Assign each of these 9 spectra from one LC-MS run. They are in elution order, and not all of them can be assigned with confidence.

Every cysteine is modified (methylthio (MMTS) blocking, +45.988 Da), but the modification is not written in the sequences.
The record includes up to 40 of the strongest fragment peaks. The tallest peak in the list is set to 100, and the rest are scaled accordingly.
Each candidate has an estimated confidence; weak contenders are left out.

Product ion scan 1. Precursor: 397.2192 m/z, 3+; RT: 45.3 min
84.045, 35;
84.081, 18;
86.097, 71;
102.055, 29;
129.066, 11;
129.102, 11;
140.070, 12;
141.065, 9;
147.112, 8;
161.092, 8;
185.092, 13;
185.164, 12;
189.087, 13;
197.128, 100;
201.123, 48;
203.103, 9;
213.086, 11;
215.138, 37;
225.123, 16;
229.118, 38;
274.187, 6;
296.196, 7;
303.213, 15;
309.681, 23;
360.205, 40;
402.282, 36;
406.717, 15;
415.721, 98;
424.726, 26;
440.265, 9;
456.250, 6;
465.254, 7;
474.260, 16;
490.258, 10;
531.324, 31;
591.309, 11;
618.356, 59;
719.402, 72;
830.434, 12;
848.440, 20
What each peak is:
y7-H2O++	415.721
y6	719.402
immonium L/I	86.097
y5	618.356
int. VE-CO	201.123
y6++	360.205
int. VE	229.118
a2	215.138
y3	402.282
immonium E-H2O	84.045
y4	531.324
a1	102.055
y7++	424.726
y5++	309.681
y7	848.440
immonium K-NH3	84.081
y8++	474.260
b2-H2O	225.123
y2	303.213
int. TS	189.087
y7-H2O	830.434
y1-H2O	129.102
y1	147.112
int. TS-CO	161.092
y8-H2O++	465.254
Top hit: ELVETSEVRK (firm, 99%)
Theoretical neutral mass: 1188.6350 Da
Order taken from the database: E1-L2

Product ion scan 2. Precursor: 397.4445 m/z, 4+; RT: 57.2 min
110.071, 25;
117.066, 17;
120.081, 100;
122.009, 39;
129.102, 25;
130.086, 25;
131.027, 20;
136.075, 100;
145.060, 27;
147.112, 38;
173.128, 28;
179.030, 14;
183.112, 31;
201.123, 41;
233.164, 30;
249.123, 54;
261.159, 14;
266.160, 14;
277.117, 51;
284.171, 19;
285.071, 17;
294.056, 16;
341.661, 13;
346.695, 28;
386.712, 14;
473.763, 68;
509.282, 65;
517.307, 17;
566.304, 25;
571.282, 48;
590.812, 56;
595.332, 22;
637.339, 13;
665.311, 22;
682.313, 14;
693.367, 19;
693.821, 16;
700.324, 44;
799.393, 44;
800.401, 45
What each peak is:
immonium Y	136.075
y9++	473.763
y5	509.282
y11++	590.812
b2	201.123
y1	147.112
b2-H2O	183.112
a2	173.128
int. SG	145.060
y1-NH3	130.086
y1-H2O	129.102
immonium H	110.071
int. PRPSAG	566.304
y12++	665.311
y2	284.171
y7	693.367
int. SG-CO	117.066
int. SGC	294.056
y13++	693.821
y2-H2O	266.160
Top hit: LSGCYAPRPSAGPHK (firm, 99%)
Theoretical neutral mass: 1585.7494 Da
Order taken from the database: L1-S2, Y5-A6, P7-R8, P9-S10, A11-P13

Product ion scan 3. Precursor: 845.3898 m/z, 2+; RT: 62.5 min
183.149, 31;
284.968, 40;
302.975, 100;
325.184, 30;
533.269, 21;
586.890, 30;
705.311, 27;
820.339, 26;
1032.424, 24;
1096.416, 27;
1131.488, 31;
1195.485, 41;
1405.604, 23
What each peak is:
y10	1195.485
y10-CH4SO	1131.488
int. NPI	325.184
y9	1096.416
y6	705.311
y7	820.339
y9-CH4SO	1032.424
y12	1405.604
y4	533.269
Top hit: VANPIVEM[+15.9949]DGDEQTR (good, 90%)
Theoretical neutral mass: 1688.7676 Da
Order taken from the database: V1-N3, P4-I5, E7-M8, G10-D11, E12-R15

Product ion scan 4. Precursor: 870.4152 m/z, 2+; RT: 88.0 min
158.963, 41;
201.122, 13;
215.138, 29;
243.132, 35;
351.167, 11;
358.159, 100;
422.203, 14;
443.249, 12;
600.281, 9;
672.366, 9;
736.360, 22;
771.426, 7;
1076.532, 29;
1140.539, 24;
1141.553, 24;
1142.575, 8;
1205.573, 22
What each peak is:
b3	358.159
b2	243.132
y11-CH4SO	1076.532
a2	215.138
y11	1140.539
y12-CH4SO	1205.573
y7	736.360
y4	422.203
y3	351.167
y7-CH4SO	672.366
b5	600.281
y8-CH4SO	771.426
Top hit: IEDIEGTM[+15.9949]VSNLAGM[+15.9949]K (good, 90%)
Theoretical neutral mass: 1738.8117 Da
Order taken from the database: I1-E2, I4-E5, G6-V9, S10-L12, G14-K16

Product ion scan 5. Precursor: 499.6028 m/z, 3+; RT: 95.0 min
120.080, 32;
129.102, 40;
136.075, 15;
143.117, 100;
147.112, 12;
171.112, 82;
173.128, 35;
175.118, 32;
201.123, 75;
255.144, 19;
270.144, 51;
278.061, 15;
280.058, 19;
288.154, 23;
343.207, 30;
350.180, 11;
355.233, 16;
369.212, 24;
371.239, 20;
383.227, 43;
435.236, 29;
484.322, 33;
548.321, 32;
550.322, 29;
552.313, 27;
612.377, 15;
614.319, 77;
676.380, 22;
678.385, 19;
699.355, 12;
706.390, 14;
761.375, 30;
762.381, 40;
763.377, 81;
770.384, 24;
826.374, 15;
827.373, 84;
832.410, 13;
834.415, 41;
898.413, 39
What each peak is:
y6	614.319
immonium F	120.080
y1	175.118
y3	343.207
b4	552.313
b6	770.384
b3-H2O	371.239
y2-NH3	255.144
immonium Y	136.075
b6-CH4SO	706.390
b5	699.355
b5++	350.180
Top hit: KIFYM[+15.9949]AIDGVAPR (firm, 99%)
Theoretical neutral mass: 1495.7857 Da
Order taken from the database: K1-Y4, D8-V10, A11-P12

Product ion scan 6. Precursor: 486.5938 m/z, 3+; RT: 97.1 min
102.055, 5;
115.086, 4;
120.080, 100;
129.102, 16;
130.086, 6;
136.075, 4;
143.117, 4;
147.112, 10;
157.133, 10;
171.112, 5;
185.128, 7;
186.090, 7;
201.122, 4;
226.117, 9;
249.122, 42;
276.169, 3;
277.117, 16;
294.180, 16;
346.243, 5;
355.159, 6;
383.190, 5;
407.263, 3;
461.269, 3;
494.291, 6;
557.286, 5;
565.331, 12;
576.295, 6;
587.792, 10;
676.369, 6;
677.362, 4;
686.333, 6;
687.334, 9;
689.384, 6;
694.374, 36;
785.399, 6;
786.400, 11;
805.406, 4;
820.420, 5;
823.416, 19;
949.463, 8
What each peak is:
y1-H2O	129.102
y1	147.112
y10++	587.792
y8	949.463
y6	689.384
y5	576.295
y1-NH3	130.086
b2	171.112
y7	820.420
immonium E	102.055
y3	346.243
a2	143.117
y4	461.269
Top hit: IGIPQEMIDDAKK (firm, 99%)
Theoretical neutral mass: 1456.7596 Da
Order taken from the database: I1-G2, P4-Q5, A11-K12

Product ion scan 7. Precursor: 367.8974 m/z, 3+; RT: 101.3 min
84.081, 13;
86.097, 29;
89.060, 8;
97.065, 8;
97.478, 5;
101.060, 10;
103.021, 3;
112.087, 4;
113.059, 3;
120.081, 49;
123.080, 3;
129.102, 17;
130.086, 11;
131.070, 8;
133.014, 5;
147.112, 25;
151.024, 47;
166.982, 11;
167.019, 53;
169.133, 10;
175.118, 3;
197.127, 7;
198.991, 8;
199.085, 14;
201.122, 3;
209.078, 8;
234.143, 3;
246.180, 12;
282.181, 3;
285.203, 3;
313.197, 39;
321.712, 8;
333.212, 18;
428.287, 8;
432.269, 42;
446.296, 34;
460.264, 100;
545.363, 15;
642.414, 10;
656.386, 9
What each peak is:
b4	460.264
b2-NH3++	120.081
a4	432.269
b3	313.197
y4	446.296
immonium L/I	86.097
y1	147.112
y3	333.212
y1-H2O	129.102
y5	545.363
immonium K-NH3	84.081
y2	246.180
y1-NH3	130.086
int. PV-CO	169.133
y6	642.414
b6	656.386
y6++	321.712
y4-H2O	428.287
int. PV	197.127
immonium R-NH3	112.087
int. LS	201.122
a3	285.203
Top hit: RVGFPVLSVK (firm, 99%)
Theoretical neutral mass: 1100.6706 Da
Order taken from the database: R1-G3

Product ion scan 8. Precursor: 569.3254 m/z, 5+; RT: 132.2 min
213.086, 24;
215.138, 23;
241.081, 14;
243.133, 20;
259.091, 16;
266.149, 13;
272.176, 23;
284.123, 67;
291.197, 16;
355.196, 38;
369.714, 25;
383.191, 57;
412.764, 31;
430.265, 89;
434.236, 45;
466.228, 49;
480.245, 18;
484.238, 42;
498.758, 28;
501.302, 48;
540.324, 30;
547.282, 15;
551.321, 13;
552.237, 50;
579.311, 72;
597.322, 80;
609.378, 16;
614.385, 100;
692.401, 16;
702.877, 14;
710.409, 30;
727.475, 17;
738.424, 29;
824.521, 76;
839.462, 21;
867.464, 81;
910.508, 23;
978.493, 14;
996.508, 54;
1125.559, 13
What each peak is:
y6	614.385
y4	430.265
y11-H2O++	597.322
y8	824.521
int. PDA	284.123
int. PDAV	383.191
y5	501.302
int. EPKE	484.238
int. EPK	355.196
y8++	412.764
y7	727.475
b6-NH3	551.321
Top hit: TGPKALPDAVTIIEPKEEEPILAPSVK (tentative, 60%)

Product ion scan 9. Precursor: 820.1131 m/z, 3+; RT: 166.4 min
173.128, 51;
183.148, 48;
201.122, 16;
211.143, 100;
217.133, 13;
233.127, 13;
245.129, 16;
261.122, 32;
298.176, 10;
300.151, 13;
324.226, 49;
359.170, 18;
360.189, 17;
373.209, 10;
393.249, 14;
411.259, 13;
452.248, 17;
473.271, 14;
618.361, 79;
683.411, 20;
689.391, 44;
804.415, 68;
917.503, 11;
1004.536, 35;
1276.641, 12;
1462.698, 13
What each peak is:
int. IP	211.143
y5	618.361
y7	804.415
a2	173.128
int. IPI	324.226
int. IP-CO	183.148
y6	689.391
y9	1004.536
int. PY	261.122
int. PIIPYV	683.411
int. PFN	359.170
int. PYV	360.189
int. PF	245.129
b2	201.122
int. IPYV	473.271
b4-H2O	393.249
b4	411.259
int. LAD	300.151
int. PY-CO	233.127
int. PF-CO	217.133
y14	1462.698
y12	1276.641
y8	917.503
b3	298.176
Top hit: SIPIIPYVLADANSSIDAPFNIK (good, 90%)
Theoretical neutral mass: 2457.3155 Da
Order taken from the database: S1-I2, I5-L9, A10-D11, A12-S14, P19-K23

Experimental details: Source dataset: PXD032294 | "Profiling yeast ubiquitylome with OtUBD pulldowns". Biological source: Saccharomyces cerevisiae. Recorded for this sample: material: whole cell lysate, affinity pulldown eluate; medium: YPD; time: mid-exponential phase. Protein cleavage by trypsin. Measured on Q Exactive.